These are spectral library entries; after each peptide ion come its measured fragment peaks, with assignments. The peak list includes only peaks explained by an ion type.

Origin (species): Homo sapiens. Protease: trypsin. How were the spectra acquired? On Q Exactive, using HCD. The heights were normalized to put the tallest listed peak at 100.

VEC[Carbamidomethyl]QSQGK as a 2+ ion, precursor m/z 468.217
101.071 <7>(Imm-Q) 102.055 <19>(Imm-E) 129.102 <82>(y1-H2O)
130.086 <6>(y1-NH3) 133.043 <21>(Imm-C(cam)) 147.113 <9>(y1)
186.123 <4>(y2-H2O) 198.086 <4>(int(QS-H2O)) 201.124 <100>(a2)
204.134 <30>(y2) 216.098 <5>(int(QS)) 229.118 <47>(b2)
289.097 <17>(int(C[Carbamidomethyl]Q)) 314.183 <6>(y3-H2O) 315.165 <10>(y3-NH3)
332.194 <10>(y3) 354.162 <5>(y6 2+) 376.127 <5>(int(C[Carbamidomethyl]QS))
389.150 <7>(b3) 419.226 <32>(y4) 529.273 <4>(y5-H2O)
530.258 <14>(y5-NH3) 547.286 <16>(y5) 690.293 <9>(y6-NH3)
707.315 <74>(y6) 818.350 <11>(y7-H2O) 819.327 <4>(y7-NH3)
836.358 <33>(y7)
Estimated confidence: 99%

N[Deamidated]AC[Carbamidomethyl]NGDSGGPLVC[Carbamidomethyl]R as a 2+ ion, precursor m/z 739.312
133.043 <85>(Imm-C(cam)) 158.093 <4>(y1-NH3) 159.077 <34>(a2)
175.119 <30>(y1) 187.072 <23>(b2) 275.081 <18>(int(C[Carbamidomethyl]N))
319.106 <14>(a3) 332.102 <4>(int(C[Carbamidomethyl]NG)) 335.150 <100>(y2)
347.101 <34>(b3) 434.218 <41>(y3) 444.118 <7>(b4-NH3)
447.131 <6>(int(C[Carbamidomethyl]NGD)) 461.144 <4>(b4) 501.140 <6>(b5-NH3)
616.165 <6>(b6-NH3) 644.355 <27>(y5) 701.380 <24>(y6)
758.401 <53>(y7) 845.432 <65>(y8) 960.446 <18>(y9)
1017.481 <53>(y10) 1114.491 <11>(y11-NH3) 1131.524 <38>(y11)
Estimated confidence: 95%